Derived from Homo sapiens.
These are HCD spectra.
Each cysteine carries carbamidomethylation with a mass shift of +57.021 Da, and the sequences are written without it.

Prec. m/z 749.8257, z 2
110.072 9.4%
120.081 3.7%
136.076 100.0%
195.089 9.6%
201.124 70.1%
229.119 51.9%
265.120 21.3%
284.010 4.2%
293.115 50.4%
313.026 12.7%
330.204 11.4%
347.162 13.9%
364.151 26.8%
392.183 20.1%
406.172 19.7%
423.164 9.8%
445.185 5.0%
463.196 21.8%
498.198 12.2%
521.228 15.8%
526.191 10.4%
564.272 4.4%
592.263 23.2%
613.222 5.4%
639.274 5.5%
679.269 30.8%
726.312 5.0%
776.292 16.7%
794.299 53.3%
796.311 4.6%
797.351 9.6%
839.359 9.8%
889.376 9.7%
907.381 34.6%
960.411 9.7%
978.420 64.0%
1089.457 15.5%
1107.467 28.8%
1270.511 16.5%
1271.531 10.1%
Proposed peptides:
1) DLYEAIDSEGHSY (prob. 99%)
Chemical formula: C65H91N15O26; Calculated monoisotopic mass: 1497.6260 Da; Bonds covered: 8 of 12; Protein: Small integral membrane protein 8 (SMIM8, Q96KF7); Residues: 76-88; Species: Homo sapiens; Observed mass: 1497.637 Da; Residues the ladder does not order: D1-L2, S8-E9, H11-Y13
Peak assignments:
110.072 9.4% "immonium H"
120.081 3.7% "n/a"
136.076 100.0% "immonium Y"
195.089 9.6% "GH internal"
201.124 70.1% "a2"
229.119 51.9% "b2"
265.120 21.3% "YE-CO internal"
284.010 4.2% "n/a"
293.115 50.4% "YE internal"
313.026 12.7% "n/a"
330.204 11.4% "n/a"
347.162 13.9% "n/a"
364.151 26.8% "YEA internal"
392.183 20.1% "b3"
406.172 19.7% "y3"
423.164 9.8% "n/a"
445.185 5.0% "y4-H2O"
463.196 21.8% "y4"
498.198 12.2% "n/a"
521.228 15.8% "b4"
526.191 10.4% "n/a"
564.272 4.4% "a5"
592.263 23.2% "b5"
613.222 5.4% "n/a"
639.274 5.5% "n/a"
679.269 30.8% "y6"
726.312 5.0% "n/a"
776.292 16.7% "y7-H2O"
794.299 53.3% "y7"
796.311 4.6% "n/a"
797.351 9.6% "n/a"
839.359 9.8% "n/a"
889.376 9.7% "y8-H2O"
907.381 34.6% "y8"
960.411 9.7% "y9-H2O"
978.420 64.0% "y9"
1089.457 15.5% "y10-H2O"
1107.467 28.8% "y10"
1270.511 16.5% "y11"
1271.531 10.1% "n/a"